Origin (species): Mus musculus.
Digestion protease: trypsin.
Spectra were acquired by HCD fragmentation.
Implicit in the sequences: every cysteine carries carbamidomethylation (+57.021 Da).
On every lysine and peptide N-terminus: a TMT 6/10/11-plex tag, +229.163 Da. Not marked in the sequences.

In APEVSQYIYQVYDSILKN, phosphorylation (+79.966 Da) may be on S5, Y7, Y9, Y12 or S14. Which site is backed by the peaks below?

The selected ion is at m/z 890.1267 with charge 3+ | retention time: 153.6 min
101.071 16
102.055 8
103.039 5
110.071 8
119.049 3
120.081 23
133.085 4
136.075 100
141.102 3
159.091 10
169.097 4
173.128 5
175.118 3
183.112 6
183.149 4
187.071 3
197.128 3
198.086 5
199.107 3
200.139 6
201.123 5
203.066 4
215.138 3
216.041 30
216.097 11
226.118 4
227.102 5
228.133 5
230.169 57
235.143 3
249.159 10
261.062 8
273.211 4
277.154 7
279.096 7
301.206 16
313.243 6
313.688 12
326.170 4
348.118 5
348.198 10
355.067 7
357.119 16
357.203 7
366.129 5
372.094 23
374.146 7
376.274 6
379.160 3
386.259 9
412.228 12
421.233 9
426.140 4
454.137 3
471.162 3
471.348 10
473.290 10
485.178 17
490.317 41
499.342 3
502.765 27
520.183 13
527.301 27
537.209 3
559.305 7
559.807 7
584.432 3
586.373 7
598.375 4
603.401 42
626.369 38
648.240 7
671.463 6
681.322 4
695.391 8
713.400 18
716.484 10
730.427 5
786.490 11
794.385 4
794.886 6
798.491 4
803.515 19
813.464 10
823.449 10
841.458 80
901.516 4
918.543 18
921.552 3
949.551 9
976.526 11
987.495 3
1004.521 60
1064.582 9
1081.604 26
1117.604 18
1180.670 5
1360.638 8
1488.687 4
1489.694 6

Y9 carries the modification: APEVSQYIY(ph)QVYDSILKN. The site that agrees with b7 at 1004.521 and b8 at 1117.604 is Y9 and not Y7. The assignment to Y9 agrees with y7 at 1081.604, y8 at 1180.670 and b9 at 1360.638, while the assignment to Y12 does not. Evidence: b5 at 713.400, b6 at 841.458 and b7 at 1004.521. Fits Y9. Does not fit S5.

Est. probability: 99%
Fragment matches:
136.08,imm. Y
841.46,b6
1004.52,b7
230.17,cleaved tag
603.40,y3
490.32,y2
626.37,b4
216.04,imm. Y(ph)
527.30,b3
1081.60,y7
372.09,int Y(ph)Q
803.52,y5
713.40,b5
1117.60,b8
918.54,y6
485.18,int IY(ph)Q
301.21,b1
101.07,imm. Q
357.12,int IY(ph)
520.18,int YIY(ph)
216.10,int SQ
786.49,y5-NH3
976.53,a7
823.45,b6-H2O
473.29,y2-NH3
471.35,int LK
249.16,int YI-CO
716.48,y4
813.46,a6
1064.58,y7-NH3
695.39,b5-H2O
1360.64,b9
102.06,imm. E
586.37,y3-NH3
277.15,int YI
279.10,int YD
648.24,int QYIY(ph)
1489.69,b10 isotope
671.46,int SILK
183.11,int SI-H2O
200.14,int QV-CO
173.13,int SI-CO
366.13,int YDS
198.09,int SQ-H2O
201.12,int SI
228.13,int QV
227.10,int PE
348.12,int YDS-H2O
1180.67,y8
273.21,a1
326.17,int PEV
598.38,a4
901.52,y6-NH3
1488.69,b10
203.07,int DS
471.16,int Y(ph)QV
379.16,int SQY
987.50,b7-NH3
584.43,int ILK
199.11,int PE-CO